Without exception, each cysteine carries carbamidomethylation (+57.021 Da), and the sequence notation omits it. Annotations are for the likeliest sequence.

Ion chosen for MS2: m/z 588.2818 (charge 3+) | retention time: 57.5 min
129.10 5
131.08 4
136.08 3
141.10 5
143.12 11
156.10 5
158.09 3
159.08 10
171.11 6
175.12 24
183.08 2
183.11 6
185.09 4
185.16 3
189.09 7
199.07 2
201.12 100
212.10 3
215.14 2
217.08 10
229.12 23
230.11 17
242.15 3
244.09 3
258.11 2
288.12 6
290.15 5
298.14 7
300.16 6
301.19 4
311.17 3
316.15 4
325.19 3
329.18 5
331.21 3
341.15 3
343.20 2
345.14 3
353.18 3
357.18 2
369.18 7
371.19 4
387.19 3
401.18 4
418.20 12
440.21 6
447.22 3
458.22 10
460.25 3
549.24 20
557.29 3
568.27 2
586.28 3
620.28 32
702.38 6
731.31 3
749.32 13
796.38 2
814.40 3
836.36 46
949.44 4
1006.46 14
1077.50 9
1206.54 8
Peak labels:
ion	m/z
internal SA-28	131.08
internal AV-28	143.12
y1-17	158.09
internal SA	159.08
internal AV	171.11
y1	175.12
internal SE-28	189.09
internal SE-18	199.07
a2	201.12
internal SAA-18	212.10
internal SE	217.08
b2	229.12
internal SAA	230.11
internal AAV	242.15
internal QD	244.09
internal EAG	258.11
internal SEA	288.12
y2	290.15
b3-18	298.14
internal AVE	300.16
b3	316.15
internal SAAV	329.18
internal ISAA	343.20
internal VEAG	357.18
b4-18	369.18
internal AAVE	371.19
b4	387.19
y3-17	401.18
y3	418.20
b5-18	440.21
b5	458.22
y4	549.24
b6	557.29
y5	620.28
y6-18	731.31
y6	749.32
b9-18	796.38
b9	814.40
y7	836.36
y8	949.44
y9	1006.46
y10	1077.50
y11	1206.54
Call: DISAAVEAGISEAMQDR (confidence 99%)
Modified residues: none
Molecular formula: C71H119N21O29S
Calculated mass: 1761.8203 Da
Backbone bonds with an ion: 15 of 16
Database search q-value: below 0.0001
Source protein: Gamma-glutamyl phosphate reductase (proA, B6EIF2)
Neutral mass: 1761.824 Da
Order not fixed by the main ion series: D1-I2

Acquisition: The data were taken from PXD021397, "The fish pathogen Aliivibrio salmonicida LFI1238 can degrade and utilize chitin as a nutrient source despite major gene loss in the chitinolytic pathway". Sample organism: Aliivibrio salmonicida LFI1238. Recorded for this sample: strain: LFI1238; medium: minimal medium with 1% beta-chitin as sole carbon source; time: mid-exponential phase. The digestion used trypsin. Fragmentation was carried out by HCD, with Q Exactive as the instrument.